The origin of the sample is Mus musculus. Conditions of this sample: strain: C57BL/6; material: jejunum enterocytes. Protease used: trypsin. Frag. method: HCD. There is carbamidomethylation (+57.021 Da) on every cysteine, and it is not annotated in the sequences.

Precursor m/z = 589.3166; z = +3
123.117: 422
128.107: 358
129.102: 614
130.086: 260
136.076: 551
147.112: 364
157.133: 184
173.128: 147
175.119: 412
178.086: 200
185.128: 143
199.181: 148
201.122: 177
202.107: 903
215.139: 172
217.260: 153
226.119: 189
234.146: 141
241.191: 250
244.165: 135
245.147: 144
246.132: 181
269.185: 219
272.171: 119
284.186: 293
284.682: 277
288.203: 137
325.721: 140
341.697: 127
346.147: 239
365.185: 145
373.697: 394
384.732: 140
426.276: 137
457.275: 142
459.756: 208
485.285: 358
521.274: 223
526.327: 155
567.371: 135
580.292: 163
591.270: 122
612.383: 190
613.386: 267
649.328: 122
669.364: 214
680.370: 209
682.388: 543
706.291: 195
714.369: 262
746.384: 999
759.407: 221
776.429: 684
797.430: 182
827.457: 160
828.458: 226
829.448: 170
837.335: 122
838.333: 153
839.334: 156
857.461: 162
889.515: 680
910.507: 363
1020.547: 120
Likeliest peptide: KGVYLTNIMPQGVAM(+15.99)K (confidence 0.90)
PTMs: oxidation on M15 | Molecular formula: C78H132N20O22S2 | Error: +0.7 ppm | Matched intensity: 38% | Source protein: Na/Pi cotransporter C-terminal-associated protein 1 (Pdzk1, A0A0R4J1V0) | Precursor neutral mass: 1764.928 Da
Peak labels: 129.102 = y1-H2O; 130.086 = y1-NH3; 136.076 = immonium Y; 147.112 = y1; 272.171 = b5-H2O++; 341.697 = y7-CH4SO++; 365.185 = y3; 373.697 = y7++; 457.275 = y5-CH4SO; 521.274 = y5; 649.328 = y6; 682.388 = y7-CH4SO; 746.384 = y7; 759.407 = b7-NH3; 776.429 = b7; 889.515 = b8; 1020.547 = b9